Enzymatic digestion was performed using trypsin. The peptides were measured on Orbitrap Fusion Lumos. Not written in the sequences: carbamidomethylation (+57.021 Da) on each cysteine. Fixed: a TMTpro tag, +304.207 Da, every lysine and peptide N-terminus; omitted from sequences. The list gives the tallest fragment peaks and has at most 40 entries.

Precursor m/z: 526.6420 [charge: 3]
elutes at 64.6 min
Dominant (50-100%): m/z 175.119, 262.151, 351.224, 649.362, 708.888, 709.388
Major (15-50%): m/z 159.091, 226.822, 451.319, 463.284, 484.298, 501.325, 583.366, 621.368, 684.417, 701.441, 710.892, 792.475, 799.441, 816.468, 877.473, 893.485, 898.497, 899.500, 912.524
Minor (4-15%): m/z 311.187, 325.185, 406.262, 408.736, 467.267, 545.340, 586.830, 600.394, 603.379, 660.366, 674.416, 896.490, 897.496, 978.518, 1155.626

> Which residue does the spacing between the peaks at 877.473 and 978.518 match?
The interval measures 101.045 and matches threonine (T), residue mass 101.048.

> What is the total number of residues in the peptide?
Its length is 11 residues.

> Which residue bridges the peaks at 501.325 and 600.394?
The distance between the peaks is 99.069, which fits the residue mass of valine (V), 99.068.

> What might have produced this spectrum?
TGWLDTVAVRR
Reliability: 99%
Competing matches: none found

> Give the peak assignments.
| m/z | ion |
|---|---|
| 175.119 | y1 |
| 501.325 | y4 |
| 600.394 | y5 |
| 701.441 | y6 |
| 351.224 | y6 2+ |
| 816.468 | y7 |
| 408.736 | y7 2+ |
| 586.830 | y10 2+ |
| 406.262 | b1 |
| 463.284 | b2 |
| 649.362 | b3 |
| 877.473 | b5 |
| 978.518 | b6 |
| 484.298 | y4-NH3 |
| 583.366 | y5-NH3 |
| 684.417 | y6-NH3 |
| 799.441 | y7-NH3 |
| 912.524 | y8-NH3 |
| 1155.626 | y10-NH3 |
| 621.368 | a3 |
| 159.091 | imm. W |

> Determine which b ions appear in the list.
b1, b2, b3, b5 and b6.

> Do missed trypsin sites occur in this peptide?
1, after R10.

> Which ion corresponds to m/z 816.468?
m/z 816.468 is due to y7, that is, the last 7 residues (DTVAVRR), charge 1+.

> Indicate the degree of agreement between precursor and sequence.
That is an error of +2.0 ppm, since the calculated m/z is 526.6409.